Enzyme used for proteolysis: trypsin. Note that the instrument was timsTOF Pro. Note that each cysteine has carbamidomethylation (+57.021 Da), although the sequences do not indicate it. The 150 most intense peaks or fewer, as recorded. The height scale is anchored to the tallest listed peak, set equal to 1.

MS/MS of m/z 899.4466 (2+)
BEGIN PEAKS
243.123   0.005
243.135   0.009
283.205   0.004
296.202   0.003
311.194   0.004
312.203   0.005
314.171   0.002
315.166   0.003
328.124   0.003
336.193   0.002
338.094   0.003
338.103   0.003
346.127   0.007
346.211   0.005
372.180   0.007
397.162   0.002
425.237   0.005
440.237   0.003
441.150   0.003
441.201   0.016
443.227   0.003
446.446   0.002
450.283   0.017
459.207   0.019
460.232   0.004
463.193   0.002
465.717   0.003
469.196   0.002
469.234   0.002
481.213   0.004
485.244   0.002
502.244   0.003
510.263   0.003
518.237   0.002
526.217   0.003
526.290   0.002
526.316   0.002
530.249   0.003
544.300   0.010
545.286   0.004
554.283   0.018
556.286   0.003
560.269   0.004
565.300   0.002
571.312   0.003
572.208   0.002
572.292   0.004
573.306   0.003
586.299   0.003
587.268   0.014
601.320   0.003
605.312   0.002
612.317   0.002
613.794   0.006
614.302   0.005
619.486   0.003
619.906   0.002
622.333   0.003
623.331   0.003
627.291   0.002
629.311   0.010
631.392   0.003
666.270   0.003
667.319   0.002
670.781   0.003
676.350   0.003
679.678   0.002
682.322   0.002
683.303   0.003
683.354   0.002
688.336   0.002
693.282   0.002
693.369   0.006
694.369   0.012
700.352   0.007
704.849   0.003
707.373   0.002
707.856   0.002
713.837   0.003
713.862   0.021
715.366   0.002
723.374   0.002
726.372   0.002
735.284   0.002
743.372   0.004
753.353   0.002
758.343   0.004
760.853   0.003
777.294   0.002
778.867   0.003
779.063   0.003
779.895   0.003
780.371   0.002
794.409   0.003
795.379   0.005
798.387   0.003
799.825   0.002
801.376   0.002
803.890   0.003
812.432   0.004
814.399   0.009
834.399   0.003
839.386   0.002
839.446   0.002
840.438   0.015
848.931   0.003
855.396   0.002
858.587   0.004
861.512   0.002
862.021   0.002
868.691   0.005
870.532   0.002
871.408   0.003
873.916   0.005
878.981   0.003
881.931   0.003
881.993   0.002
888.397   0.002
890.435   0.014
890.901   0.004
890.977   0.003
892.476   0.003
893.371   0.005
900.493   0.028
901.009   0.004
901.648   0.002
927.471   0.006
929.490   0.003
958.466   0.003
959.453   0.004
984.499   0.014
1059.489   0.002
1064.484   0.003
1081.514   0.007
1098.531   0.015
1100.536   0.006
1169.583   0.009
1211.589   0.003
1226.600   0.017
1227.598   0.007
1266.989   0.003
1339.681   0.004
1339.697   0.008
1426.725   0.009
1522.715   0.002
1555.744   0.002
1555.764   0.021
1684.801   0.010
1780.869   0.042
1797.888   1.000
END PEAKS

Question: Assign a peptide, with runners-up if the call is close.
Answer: IEESLGANGSFAGDKFR
P(correct): 99%

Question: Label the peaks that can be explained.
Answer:
1797.888: prec
1555.764: y15
713.862: y14++
459.207: b4
554.283: b5-H2O
1226.600: y12
450.283: y3
441.201: b4-H2O
840.438: y7
1098.531: y10
890.435: prec-H2O++
984.499: y9
1684.801: y16
629.311: b6
544.300: a5
1169.583: y11
1426.725: y14
814.399: b8
243.135: b2
372.180: b3
1227.598: y12 iso1
1081.514: y10-NH3
700.352: b7
927.471: y8
693.369: y6
613.794: y12++
1339.681: y13
572.292: b5
601.320: a6
704.849: y14-H2O++
871.408: b9
803.890: b16-NH3++
958.466: b10
834.399: y16-NH3++
622.333: y5
676.350: y6-NH3
605.312: y5-NH3
565.300: y4